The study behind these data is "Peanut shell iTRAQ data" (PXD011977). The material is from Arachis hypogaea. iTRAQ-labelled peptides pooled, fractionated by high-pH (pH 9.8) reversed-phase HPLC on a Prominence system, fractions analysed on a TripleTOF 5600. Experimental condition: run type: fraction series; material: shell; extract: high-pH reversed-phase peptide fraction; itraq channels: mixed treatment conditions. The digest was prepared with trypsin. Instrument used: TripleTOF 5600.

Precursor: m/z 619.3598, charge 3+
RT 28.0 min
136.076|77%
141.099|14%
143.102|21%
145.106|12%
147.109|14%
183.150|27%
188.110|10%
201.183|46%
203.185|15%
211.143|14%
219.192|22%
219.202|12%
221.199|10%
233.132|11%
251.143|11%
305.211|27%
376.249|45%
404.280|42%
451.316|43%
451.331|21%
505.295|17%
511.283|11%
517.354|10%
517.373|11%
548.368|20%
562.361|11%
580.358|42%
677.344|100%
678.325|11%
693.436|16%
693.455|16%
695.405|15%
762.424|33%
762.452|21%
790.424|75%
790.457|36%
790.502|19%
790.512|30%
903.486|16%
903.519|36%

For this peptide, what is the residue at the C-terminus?
K = lysine.

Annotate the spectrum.
y1	451.316
y2	580.358
y3	693.436
y4	790.502
b1	376.249
b2	505.295
b4	677.344
b5	790.424
b6	903.519
y2-H2O	562.361
a5	762.424
int(PL-CO)	183.150
int(PL)	211.143
Imm-Y	136.076
intact tag	305.211

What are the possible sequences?
- (itraq8)-AEDGILYPLEK(itraq8) (secure)

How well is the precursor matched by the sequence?
Error +1.3 ppm vs. calculated m/z 619.3590.

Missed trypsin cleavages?
There are none.

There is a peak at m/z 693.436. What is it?
At m/z 693.436: y3, corresponding to the last 3 residues (LEK), charge 1+.